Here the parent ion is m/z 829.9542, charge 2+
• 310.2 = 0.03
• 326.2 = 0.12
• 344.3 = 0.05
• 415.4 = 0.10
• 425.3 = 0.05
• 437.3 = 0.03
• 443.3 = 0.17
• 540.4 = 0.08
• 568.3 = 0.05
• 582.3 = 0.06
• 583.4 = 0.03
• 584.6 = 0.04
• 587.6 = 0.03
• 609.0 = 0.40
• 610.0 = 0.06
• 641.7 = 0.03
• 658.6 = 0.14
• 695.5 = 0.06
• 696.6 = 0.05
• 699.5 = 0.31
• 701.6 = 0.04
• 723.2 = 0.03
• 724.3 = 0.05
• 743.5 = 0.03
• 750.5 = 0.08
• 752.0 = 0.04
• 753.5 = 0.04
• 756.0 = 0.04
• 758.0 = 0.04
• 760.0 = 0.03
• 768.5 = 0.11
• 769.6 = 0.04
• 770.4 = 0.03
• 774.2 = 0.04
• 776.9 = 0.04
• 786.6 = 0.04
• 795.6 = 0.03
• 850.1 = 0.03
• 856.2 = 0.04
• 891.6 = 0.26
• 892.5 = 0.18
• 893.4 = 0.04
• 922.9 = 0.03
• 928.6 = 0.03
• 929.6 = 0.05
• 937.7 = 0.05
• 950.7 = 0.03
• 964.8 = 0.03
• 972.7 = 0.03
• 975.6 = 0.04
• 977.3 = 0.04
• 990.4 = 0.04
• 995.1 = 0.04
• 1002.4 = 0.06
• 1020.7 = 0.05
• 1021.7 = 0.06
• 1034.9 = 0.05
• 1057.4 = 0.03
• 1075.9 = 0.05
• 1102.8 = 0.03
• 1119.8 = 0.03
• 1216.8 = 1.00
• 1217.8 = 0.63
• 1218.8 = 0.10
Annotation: 582.3 (y5); 695.5 (y6); 891.6 (y8); 1020.7 (y9); 1119.8 (y10); 1216.8 (y11); 609.0 (y11^2+); 658.6 (y12^2+); 344.3 (b3); 443.3 (b4); 540.4 (b5); 768.5 (b7); 326.2 (b3-H2O); 425.3 (b4-H2O); 750.5 (b7-H2O); 415.4 (a4); 769.6 (b7 isotope); 892.5 (y8 isotope); 1217.8 (y11 isotope)
Matches:
#1 LTEVPVEPVLTVHPE, confident
Modifications: none
Theoretical neutral mass: 1657.8927 Da
Matched intensity: 63%
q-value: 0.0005
Protein's organism: Homo sapiens
Neutral mass: 1657.894 Da
Order not fixed by the main ion series: L1-E3, P8-V9, T11-E15

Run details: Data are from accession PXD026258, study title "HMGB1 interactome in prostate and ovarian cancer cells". The sample was sourced from Homo sapiens. Recorded for this sample: material: cancer cells. For digestion, trypsin was used. Spectra were recorded on LTQ Orbitrap Velos using CID fragmentation. Low-resolution MS/MS; allow 0.5 m/z on fragment masses.